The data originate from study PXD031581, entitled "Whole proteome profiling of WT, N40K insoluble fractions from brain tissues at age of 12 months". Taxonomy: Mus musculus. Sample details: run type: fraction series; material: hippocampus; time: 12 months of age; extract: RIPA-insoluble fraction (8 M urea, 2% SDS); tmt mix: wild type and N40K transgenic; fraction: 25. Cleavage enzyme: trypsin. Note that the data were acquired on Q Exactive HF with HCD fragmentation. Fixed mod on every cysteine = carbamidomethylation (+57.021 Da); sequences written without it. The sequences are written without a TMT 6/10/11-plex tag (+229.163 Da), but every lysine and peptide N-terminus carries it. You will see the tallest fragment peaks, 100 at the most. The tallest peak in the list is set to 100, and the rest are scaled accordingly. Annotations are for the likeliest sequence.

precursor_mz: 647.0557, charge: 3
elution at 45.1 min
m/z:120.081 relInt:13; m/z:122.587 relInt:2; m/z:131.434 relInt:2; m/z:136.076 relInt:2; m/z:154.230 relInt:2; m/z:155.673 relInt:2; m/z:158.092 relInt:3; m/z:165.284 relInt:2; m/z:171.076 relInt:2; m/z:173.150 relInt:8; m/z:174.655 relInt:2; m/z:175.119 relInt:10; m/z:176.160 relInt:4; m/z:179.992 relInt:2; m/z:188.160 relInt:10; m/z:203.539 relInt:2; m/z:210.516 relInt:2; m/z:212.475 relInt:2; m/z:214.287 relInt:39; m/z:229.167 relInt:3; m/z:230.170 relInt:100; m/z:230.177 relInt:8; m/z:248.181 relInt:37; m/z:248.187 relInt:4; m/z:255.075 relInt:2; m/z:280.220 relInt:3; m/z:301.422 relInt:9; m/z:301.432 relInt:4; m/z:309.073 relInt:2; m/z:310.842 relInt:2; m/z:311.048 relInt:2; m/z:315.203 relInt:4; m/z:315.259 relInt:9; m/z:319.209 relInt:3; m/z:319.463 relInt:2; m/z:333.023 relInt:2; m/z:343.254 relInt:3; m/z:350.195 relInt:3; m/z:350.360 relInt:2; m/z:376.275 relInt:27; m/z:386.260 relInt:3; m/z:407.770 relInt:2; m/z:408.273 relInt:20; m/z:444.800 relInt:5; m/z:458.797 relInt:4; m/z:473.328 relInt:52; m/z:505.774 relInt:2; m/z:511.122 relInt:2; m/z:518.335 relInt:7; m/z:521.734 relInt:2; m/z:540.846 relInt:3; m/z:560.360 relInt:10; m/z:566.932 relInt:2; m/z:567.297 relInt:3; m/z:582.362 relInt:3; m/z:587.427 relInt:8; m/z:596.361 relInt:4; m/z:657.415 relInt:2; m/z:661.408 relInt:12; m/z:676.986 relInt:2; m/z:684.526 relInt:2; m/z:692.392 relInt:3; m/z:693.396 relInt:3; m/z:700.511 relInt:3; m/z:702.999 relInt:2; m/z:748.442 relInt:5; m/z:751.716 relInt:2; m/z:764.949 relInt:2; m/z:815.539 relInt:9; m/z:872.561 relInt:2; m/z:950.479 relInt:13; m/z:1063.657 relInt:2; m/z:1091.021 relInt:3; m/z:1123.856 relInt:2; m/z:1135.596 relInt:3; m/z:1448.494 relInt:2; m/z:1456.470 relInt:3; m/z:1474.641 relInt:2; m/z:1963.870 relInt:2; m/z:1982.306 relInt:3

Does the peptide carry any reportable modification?
Negative.

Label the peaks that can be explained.
376.28: y1+ +K; 473.33: y2+ +P; 560.36: y3+ +S; 661.41: y4+ +T; 748.44: y5+ +S; 587.43: b1+ +K; 700.51: b2+ +L; 815.54: b3+ +D; 408.27: b3++; 458.80: b4++ +T; 1063.66: b5+ +F; 596.36: b6++ +Q; 120.08: F immonium; 230.17: whole tag

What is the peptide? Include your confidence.
KLDTFQSTSPK
Probability correct: 99%

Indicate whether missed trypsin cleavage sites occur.
The chain stayed uncut after K1, which makes 1.

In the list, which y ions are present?
y1, y2, y3, y4 and y5.

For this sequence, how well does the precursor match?
Error in ppm: +3.0 (calculated m/z 647.0538).